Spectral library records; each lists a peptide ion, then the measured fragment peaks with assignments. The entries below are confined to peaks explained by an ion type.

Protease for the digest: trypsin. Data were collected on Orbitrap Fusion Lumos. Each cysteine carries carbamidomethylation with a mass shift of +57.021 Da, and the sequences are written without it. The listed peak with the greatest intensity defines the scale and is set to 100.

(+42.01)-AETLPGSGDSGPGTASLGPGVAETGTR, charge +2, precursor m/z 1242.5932
mz 114.055 ab 9.24 label b_1,
mz 175.119 ab 7.97 label y_1,
mz 243.097 ab 19.71 label b_2,
mz 299.135 ab 4.74 label PGSG internal,
mz 316.151 ab 7.78 label a_3,
mz 326.134 ab 100.00 label b_3-H2O,
mz 333.187 ab 10.33 label y_3,
mz 344.145 ab 35.45 label b_3,
mz 414.160 ab 24.07 label PGSGD internal,
mz 434.235 ab 22.95 label y_4,
mz 439.219 ab 21.03 label b_4-H2O,
mz 501.194 ab 8.09 label PGSGDS internal,
mz 563.277 ab 13.10 label y_5,
mz 634.314 ab 32.06 label y_6,
mz 887.457 ab 43.14 label y_9,
mz 927.454 ab 8.87 label y_10-NH3,
mz 944.477 ab 97.27 label y_10,
mz 1057.559 ab 23.36 label y_11,
mz 1144.592 ab 44.26 label y_12,
mz 1215.629 ab 26.25 label y_13,
mz 1316.678 ab 7.26 label y_14,
mz 1470.748 ab 28.34 label y_16,
mz 1614.806 ab 24.26 label y_18,
mz 2009.944 ab 13.98 label y_23-H2O,
mz 2027.957 ab 32.98 label y_23
Chance of being right: 0.99